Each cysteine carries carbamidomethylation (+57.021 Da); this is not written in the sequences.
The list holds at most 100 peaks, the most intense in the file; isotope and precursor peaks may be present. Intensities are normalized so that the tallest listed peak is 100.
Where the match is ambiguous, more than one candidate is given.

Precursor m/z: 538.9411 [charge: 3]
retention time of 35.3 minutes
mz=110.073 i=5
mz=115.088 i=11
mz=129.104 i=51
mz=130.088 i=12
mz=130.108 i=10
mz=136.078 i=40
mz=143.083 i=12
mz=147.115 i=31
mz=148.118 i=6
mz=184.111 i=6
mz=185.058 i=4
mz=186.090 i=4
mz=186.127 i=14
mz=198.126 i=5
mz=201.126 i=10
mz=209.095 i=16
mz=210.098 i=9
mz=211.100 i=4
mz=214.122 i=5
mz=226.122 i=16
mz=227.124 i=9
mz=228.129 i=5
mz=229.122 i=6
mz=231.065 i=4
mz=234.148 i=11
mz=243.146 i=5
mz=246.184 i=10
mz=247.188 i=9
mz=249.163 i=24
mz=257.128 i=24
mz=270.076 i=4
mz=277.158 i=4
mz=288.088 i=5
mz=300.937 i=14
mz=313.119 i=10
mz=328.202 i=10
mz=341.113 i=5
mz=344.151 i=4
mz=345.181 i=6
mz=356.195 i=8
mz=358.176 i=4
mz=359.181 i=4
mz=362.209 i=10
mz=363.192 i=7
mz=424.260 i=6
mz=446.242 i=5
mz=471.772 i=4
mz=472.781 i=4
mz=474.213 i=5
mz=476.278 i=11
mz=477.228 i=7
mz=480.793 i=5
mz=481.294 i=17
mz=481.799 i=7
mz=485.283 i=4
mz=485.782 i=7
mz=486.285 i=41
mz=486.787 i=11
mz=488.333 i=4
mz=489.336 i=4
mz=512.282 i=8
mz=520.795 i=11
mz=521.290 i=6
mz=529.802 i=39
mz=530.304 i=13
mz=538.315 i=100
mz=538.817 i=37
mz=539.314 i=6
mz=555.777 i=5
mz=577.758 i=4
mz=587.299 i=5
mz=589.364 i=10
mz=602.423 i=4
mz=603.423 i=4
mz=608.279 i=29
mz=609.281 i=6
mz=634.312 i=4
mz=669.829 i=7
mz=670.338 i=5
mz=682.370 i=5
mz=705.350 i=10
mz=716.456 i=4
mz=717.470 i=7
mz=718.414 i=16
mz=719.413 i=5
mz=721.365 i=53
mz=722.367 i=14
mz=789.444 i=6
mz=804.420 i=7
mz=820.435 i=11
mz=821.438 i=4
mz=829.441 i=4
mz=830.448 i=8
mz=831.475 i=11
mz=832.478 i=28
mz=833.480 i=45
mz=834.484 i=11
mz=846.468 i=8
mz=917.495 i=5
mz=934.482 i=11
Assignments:
- 147.115: y1 +K
- 446.242: y4 +NNA
- 682.370: y6 +HV
- 555.777: y10++
- 669.829: y12++ +DI
- 277.158: b2 +YL
- 129.104: y1-H2O
- 130.088: y1-NH3
- 201.126: y2-NH3
- 249.163: a2
- 110.073: immonium H
- 136.078: immonium Y
- 130.108: y1-H2O isotope
- 148.118: y1 isotope
Proposed peptide: YLDIDANQHVNNAK
How sure: 0.99
Not ruled out: none close
Calculated mass: 1613.7798 Da; Error: +13.4 ppm; Bonds covered: 5 of 13; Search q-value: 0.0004; Protein's organism: Carnobacterium maltaromaticum; Neutral mass: 1613.801 Da

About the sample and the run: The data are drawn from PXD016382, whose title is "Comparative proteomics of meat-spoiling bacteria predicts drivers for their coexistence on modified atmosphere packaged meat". Sample details: material: bacterial cells; medium: meat simulation medium; time: exponential growth phase. The protein sample was treated with trypsin for digestion. Acquisition details: instrument Q Exactive HF-X, fragmentation HCD.